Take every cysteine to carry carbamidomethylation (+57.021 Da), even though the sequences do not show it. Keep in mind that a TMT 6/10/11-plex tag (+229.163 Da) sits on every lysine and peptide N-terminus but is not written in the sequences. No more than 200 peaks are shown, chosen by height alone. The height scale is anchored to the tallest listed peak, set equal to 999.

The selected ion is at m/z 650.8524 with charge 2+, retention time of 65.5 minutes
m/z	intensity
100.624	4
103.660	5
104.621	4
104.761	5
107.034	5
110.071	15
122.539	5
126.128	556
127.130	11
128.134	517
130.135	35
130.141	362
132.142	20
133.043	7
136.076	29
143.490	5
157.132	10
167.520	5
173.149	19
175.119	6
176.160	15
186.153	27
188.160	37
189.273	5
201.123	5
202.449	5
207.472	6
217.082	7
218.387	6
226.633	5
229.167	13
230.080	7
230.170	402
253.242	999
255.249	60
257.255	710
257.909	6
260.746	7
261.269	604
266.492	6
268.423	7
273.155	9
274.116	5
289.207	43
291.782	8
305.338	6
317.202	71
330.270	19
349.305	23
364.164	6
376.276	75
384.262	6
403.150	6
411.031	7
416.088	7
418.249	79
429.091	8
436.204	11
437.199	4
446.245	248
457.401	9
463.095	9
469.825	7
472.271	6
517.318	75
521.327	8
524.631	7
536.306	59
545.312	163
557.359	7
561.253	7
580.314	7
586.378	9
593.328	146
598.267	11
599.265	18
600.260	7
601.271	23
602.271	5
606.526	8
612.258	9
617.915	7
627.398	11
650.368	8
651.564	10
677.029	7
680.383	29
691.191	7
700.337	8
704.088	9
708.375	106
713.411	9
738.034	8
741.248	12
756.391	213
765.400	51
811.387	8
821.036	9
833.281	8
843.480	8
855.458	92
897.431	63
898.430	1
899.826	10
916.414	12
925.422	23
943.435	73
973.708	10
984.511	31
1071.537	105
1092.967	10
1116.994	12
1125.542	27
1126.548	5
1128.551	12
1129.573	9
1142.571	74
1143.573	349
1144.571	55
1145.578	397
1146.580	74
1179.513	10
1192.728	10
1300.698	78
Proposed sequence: SEVYGCK 99%
PTMs: only the fixed ones
Calculated monoisotopic mass: 1299.6899 Da
Error: +0.3 ppm
Intensity explained: 45%
Backbone bonds with an ion: 6 of 6
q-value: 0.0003
Species: Mytilus galloprovincialis
Precursor neutral mass: 1299.690 Da
Residues whose order the peaks leave open: none
Fragment assignments: 126.128 reporter, 127.130 reporter, 128.134 reporter, 130.135 reporter, 130.141 reporter, 133.043 imm C(cam), 136.076 imm Y, 230.170 intact tag, 289.207 a_1, 317.202 b_1, 376.276 y_1, 418.249 a_2, 446.245 b_2, 517.318 a_3, 536.306 y_2, 545.312 b_3, 593.328 y_3, 680.383 a_4, 708.375 b_4, 756.391 y_4, 765.400 b_5, 855.458 y_5, 897.431 a_6, 898.430 a_6+i, 925.422 b_6, 1300.698 precursor

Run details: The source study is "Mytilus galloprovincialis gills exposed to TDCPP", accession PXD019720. Sample origin: Mytilus galloprovincialis. Sample conditions: run type: fraction series; material: gills; mixed conditions: control, solvent control (acetone) and TDCPP 10 µg/L at 7 and 28 days; extract: high pH reversed-phase peptide fraction; fraction: fraction 4. Digestion: trypsin. MS used: LTQ Orbitrap Elite.